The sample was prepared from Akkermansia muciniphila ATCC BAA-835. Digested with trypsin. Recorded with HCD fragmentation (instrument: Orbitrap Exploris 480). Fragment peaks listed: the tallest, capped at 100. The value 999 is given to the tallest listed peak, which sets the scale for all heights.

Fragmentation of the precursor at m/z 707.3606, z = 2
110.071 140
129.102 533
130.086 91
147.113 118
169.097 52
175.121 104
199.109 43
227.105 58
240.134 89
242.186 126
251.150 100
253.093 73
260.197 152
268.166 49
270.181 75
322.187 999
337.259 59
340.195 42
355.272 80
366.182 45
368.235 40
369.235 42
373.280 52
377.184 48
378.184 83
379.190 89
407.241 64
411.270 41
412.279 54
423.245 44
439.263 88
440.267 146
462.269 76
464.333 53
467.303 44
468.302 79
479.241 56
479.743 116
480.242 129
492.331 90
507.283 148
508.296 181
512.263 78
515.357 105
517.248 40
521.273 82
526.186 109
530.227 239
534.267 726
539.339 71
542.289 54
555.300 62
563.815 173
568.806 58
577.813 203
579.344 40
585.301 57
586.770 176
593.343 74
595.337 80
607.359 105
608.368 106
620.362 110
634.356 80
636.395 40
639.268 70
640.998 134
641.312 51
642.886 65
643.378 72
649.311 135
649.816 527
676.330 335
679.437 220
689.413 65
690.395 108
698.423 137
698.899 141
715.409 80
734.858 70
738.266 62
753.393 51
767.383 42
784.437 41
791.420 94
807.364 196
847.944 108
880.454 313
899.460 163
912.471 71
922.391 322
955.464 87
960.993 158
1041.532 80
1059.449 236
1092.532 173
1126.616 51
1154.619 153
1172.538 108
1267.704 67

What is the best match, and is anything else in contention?
LKLHDSADPDFR
Confidence in the match: confident
Competing matches: none in contention

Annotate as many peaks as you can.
{"322.19": "y2", "534.27": "y4", "922.39": "y8", "880.45": "b8", "530.23": "y9++", "1059.45": "y9", "807.36": "y7", "586.77": "y10++", "1092.53": "b10", "110.07": "H immonium", "242.19": "b2", "1172.54": "y10", "607.36": "b5", "175.12": "y1", "492.33": "b4", "355.27": "b3", "337.26": "b3-H2O", "464.33": "a4"}
Further peaks fit a co-eluting peptide: EGRIEKADAALLK (2+), giving y1 147.11, y2 260.20, y3 373.28, y5 515.36, b5 585.30, b7 784.44, b8 899.46, b10 1041.53, b11 1154.62, b12 1267.70